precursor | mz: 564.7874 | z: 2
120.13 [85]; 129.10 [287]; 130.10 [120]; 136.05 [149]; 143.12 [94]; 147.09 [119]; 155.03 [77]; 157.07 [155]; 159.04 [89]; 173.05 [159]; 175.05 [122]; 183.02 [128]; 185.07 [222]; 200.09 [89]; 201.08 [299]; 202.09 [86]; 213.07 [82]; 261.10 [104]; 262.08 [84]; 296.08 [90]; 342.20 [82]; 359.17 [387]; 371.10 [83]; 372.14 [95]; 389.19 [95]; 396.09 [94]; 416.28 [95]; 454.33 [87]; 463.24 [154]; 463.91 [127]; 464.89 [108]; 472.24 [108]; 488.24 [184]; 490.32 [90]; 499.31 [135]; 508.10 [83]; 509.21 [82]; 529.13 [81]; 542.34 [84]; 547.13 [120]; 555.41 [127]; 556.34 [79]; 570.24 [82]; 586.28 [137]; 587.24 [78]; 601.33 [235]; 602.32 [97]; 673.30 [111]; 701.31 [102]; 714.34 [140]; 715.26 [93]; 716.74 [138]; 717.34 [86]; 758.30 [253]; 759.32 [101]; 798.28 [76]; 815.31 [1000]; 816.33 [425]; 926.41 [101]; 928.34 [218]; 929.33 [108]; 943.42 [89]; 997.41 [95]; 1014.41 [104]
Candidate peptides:
1. EALGGDNLPSR - almost certain, 99%
Modified residues: none
Formula: C46H77N15O18
Calculated monoisotopic mass: 1127.5571 Da
Matched intensity: 45%
Bond coverage: 9 of 10
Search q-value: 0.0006
Protein: Receptor protein-tyrosine kinase (A0A913X049)
Species: Exaiptasia diaphana
Order not shown by the fragments: E1-A2
Ions assigned:
- y1 +R, 175.05
- y2 +S, 262.08
- y3 +P, 359.17
- y4 +L, 472.24
- y5 +N, 586.28
- y6 +D, 701.31
- y7 +G, 758.30
- y8 +G, 815.31
- y9 +L, 928.34
- b2 +EA, 201.08
- b4 +LG, 371.10
- y1-18, 157.07
- y8-17, 798.28
- b2-18, 183.02
- b3-18, 296.08
- a2, 173.05
- a10, 926.41
- y7 M+1, 759.32
- y8 M+1, 816.33
- y9 M+1, 929.33

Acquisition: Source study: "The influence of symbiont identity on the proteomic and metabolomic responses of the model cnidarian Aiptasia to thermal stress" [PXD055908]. Sample species: Exaiptasia diaphana. Recorded for this sample: material: host tissue fraction (symbionts removed). The digest was prepared with trypsin. Measured on Orbitrap Fusion Lumos (HCD). Fragment masses are of low resolution, good to about 0.5 m/z.